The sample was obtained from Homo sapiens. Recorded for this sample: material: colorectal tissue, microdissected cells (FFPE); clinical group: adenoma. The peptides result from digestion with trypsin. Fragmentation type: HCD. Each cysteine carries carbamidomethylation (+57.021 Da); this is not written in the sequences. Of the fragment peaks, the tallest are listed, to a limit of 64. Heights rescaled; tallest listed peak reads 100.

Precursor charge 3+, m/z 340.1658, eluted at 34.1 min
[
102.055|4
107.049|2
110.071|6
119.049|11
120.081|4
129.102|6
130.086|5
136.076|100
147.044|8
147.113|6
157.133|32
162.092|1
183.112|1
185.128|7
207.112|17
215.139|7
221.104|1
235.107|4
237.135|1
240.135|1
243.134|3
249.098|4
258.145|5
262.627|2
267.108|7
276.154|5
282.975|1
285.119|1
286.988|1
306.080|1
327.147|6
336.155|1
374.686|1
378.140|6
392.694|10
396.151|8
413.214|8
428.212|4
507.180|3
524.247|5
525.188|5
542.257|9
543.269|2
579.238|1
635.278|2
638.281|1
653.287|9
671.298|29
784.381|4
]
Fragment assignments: 147.113 y1 +K, 276.154 y2 +E, 413.214 y3 +H, 207.112 y3++, 542.257 y4 +E, 671.298 y5 +E, 336.155 y5++, 784.381 y6 +L, 392.694 y6++, 428.212 y7++ +A, 235.107 b2 +YA, 129.102 y1-H2O, 130.086 y1-NH3, 258.145 y2-H2O, 524.247 y4-H2O, 262.627 y4-H2O++, 653.287 y5-H2O, 327.147 y5-H2O++, 157.133 internal-AL-CO, 185.128 internal-AL, 215.139 internal-LE-CO, 243.134 internal-LE, 249.098 internal-EH-H2O, 267.108 internal-EH, 378.140 internal-EEH-H2O, 396.151 internal-EEH, 102.055 immonium E, 110.071 immonium H, 136.076 immonium Y
Top candidate: YALEEHEK
Estimated confidence: secure, 99%
Mods: none
Monoisotopic mass: 1017.4767 Da
Precursor mass error: -1.1 ppm
Matched intensity: 86%
Cleavages seen: 7 of 7
Protein's organism: Homo sapiens
Measured neutral mass: 1017.476 Da